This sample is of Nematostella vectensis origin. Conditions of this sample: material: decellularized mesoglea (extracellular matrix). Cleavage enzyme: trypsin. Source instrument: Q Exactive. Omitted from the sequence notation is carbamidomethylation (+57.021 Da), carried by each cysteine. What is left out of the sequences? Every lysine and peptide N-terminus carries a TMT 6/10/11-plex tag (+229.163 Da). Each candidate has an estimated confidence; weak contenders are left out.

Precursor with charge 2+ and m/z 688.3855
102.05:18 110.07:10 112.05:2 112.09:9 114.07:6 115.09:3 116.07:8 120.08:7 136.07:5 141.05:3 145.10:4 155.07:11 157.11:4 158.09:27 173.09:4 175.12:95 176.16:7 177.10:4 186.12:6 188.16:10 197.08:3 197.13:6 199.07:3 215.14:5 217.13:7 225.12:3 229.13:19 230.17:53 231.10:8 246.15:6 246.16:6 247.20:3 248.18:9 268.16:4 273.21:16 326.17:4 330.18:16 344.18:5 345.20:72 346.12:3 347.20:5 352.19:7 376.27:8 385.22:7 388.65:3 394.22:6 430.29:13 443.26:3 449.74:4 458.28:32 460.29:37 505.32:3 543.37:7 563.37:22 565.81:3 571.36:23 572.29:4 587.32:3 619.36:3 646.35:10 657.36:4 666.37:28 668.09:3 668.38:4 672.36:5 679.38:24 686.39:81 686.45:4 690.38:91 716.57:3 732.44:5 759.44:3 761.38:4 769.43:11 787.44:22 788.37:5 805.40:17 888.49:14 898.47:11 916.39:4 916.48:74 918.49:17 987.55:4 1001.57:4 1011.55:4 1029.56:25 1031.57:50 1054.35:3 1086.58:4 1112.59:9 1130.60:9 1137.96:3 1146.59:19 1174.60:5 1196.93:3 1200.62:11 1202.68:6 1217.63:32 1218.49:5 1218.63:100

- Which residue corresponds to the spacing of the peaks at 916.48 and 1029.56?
  Peak-to-peak difference 113.08; matches leucine or isoleucine (L/I), residue mass 113.08.

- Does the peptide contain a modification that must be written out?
  No reportable modification.

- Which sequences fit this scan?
  DLLDTELTAR (very strong, 99%)

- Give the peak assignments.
  y1 (175.12), y2 (246.15), y3 (347.20), y4 (460.29), y6 (690.38), y7 (805.40), y8 (918.49), y9 (1031.57), b1 (345.20), b2 (458.28), b3 (571.36), b4 (686.39), b5 (787.44), b6 (916.48), b7 (1029.56), b8 (1130.60), y1-18 (157.11), y1-17 (158.09), y2-17 (229.13), y3-17 (330.18), y4-17 (443.26), y6-18 (672.36), y7-17 (788.37), b4-18 (668.38), b5-18 (769.43), b6-18 (898.47), b7-18 (1011.55), b8-18 (1112.59), a2 (430.29), a3 (543.37), a5 (759.44), a6 (888.49), a7 (1001.57), p-18(2+) (679.38), internal-TA-28 (145.10), internal-TA (173.09), internal-LT-18 (197.13), internal-LT (215.14), internal-TE (231.10), internal-TEL-18 (326.17), internal-TEL (344.18), internal-DTE (346.12), Imm-E (102.05), Imm-R-17 (112.09), tag ion (230.17)

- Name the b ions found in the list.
  b1, b2, b3, b4, b5, b6, b7 and b8.

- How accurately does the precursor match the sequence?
  Compared with the calculated m/z (688.3852), the error amounts to +0.5 ppm.

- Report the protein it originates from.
  Serine/threonine-protein kinase TOR (NEMVEDRAFT_v1g162805, A7RU99), residues 1539 to 1548.

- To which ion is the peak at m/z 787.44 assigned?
  Peak m/z 787.44 -> b5: the first 5 residues (DLLDT), charge 1+.